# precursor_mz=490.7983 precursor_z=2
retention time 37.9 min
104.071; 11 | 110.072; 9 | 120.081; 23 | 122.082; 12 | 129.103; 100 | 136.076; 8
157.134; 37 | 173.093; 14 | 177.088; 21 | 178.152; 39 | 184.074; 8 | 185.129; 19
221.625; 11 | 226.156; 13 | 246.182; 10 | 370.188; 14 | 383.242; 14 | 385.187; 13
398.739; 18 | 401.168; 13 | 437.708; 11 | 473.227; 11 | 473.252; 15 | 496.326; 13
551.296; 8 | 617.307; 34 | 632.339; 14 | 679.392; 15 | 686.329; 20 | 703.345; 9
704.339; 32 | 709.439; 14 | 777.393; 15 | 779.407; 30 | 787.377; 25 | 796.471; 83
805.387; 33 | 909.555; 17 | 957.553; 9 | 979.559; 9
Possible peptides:
- ALSNVIHKV (near certain, 99%)
Mods: none
Molecular formula: C44H77N13O12
Calculated monoisotopic mass: 979.5815 Da
Precursor error: +0.6 ppm
Matched intensity: 28%
Protein: Serpin B5 (SERPINB5, P36952)
Residues: 314-322
Taxon: Homo sapiens
Measured neutral mass: 979.582 Da
Order not shown by the fragments: N4-V5, K8-V9
Peaks accounted for: immonium H at 110.072; a2 at 157.134; b2 at 185.129; y2 at 246.182; y3 at 383.242; y7++ at 398.739; y4 at 496.326; y6 at 709.439; y7 at 796.471; y8 at 909.555

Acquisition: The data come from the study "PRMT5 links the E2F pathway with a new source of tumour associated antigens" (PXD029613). Organism(s): Homo sapiens. HLA class I complexes immunoprecipitated with W6/32 antibody, eluted with acetic acid, peptides separated on ProSwift RP-1S into two pooled fractions (even/odd), label-free, Orbitrap Fusion Lumos. Experimental condition: strain: HCT116; material: colon cancer cells. Undigested sample; no protease applied. Spectra from Orbitrap Fusion Lumos.